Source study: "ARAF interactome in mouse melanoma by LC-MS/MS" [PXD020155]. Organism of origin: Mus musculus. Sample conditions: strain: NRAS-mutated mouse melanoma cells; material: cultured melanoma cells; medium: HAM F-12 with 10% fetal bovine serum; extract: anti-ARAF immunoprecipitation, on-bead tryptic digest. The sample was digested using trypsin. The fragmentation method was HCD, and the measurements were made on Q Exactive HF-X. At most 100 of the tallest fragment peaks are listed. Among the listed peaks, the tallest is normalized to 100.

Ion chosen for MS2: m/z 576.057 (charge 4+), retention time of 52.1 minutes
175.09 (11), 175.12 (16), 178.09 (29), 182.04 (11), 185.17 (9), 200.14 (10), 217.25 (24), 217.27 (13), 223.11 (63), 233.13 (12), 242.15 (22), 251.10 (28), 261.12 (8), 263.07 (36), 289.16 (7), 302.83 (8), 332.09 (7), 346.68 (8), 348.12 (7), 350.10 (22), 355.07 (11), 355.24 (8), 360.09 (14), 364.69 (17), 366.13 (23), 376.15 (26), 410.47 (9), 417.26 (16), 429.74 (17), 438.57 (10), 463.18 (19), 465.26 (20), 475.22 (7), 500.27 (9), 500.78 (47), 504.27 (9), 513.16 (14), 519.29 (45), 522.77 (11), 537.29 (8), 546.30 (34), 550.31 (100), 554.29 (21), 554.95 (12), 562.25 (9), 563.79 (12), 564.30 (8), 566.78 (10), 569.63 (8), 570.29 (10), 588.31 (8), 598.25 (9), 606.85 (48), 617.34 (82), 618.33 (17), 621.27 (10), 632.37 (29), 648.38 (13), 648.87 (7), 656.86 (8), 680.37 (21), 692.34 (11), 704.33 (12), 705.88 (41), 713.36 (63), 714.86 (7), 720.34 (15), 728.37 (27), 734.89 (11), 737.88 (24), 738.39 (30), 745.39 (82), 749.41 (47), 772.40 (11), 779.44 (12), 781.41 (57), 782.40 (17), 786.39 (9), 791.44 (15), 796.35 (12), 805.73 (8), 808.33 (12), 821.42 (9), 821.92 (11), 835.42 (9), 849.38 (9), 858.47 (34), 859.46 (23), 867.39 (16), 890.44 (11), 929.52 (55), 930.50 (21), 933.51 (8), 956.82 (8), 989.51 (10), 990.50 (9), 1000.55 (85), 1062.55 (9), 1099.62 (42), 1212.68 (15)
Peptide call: SGGPHGAGVLGVHLEGPFISREK - 99%
Modifications: none; Formula: C102H161N31O30; Theoretical neutral mass: 2300.2026 Da; Cleavages seen: 13 of 22; Protein's organism: Mus musculus; Precursor neutral mass: 2300.199 Da; Order not fixed by the main ion series: G2-G8, S20-K23
What each peak is:
y7-H2O(2+): 429.74
y4: 519.29
y9-H2O(2+): 522.77
y22(4+): 554.29
b13(2+): 563.79
b8: 621.27
y5: 632.37
y11(2+): 656.86
a9: 692.34
b16(2+): 713.36
b9: 720.34
y13(2+): 734.89
y6: 779.44
y14(2+): 791.44
b18(2+): 835.42
y7-H2O: 858.47
y7-NH3: 859.46
b11: 890.44
y8: 933.51
b12: 989.51
y9: 1062.55
Further peaks fit a co-eluting peptide: YSDM[Oxidation]IVAAIQAEKNR [z=3] - y1 175.12, b2 251.10, y2 289.16, b3 366.13, y3 417.26, b4 513.16, y5 617.34, y6 745.39, b7 796.35, b8 867.39, y8 929.52, y9 1000.55, y10 1099.62